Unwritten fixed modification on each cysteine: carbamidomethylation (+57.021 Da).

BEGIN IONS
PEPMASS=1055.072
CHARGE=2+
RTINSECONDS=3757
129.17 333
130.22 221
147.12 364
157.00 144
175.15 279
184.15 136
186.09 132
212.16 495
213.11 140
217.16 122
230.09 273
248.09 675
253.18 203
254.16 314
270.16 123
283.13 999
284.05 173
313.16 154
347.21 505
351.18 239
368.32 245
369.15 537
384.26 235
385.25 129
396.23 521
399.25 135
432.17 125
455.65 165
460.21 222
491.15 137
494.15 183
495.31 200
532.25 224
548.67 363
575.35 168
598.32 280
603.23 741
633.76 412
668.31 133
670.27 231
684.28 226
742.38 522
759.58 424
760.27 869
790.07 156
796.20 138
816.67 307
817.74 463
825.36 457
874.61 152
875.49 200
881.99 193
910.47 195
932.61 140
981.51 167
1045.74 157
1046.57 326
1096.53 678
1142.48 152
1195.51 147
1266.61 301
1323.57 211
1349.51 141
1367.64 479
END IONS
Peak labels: y1 +K (147.12), y2 +T (248.09), y3 +V (347.21), y4 +I (460.21), y7 +PNA (742.38), b2 +RP (254.16), b3 +D (369.15), b4 +Y (532.25), b5 +A (603.23), b8 +PPL (910.47), b9 +A (981.51), b10 +D (1096.53), b11 +V (1195.51), b11(2+) (598.32), b12 +A (1266.61), b12(2+) (633.76), b13 +T (1367.64), b13(2+) (684.28), b17(2+) (881.99), y2-H2O (230.09), b3-H2O (351.18), a5 (575.35), a1 or y1-H2O (129.17)
Match: RPDYAPPLADVATPNAIVTK (prob. 99%)
Modified residues: none
Monoisotopic mass: 2108.1266 Da
Explained intensity: 44%
Backbone bonds with an ion: 14 of 19

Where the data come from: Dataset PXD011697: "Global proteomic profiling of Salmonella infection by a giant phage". organism=Salmonella phage SPN3US. Recorded for this sample: material: cells; medium: M9CA medium with glucose. Digestion enzyme: trypsin. For these measurements the instrument was Orbitrap Fusion Lumos. Fragment tolerance: 0.5 m/z.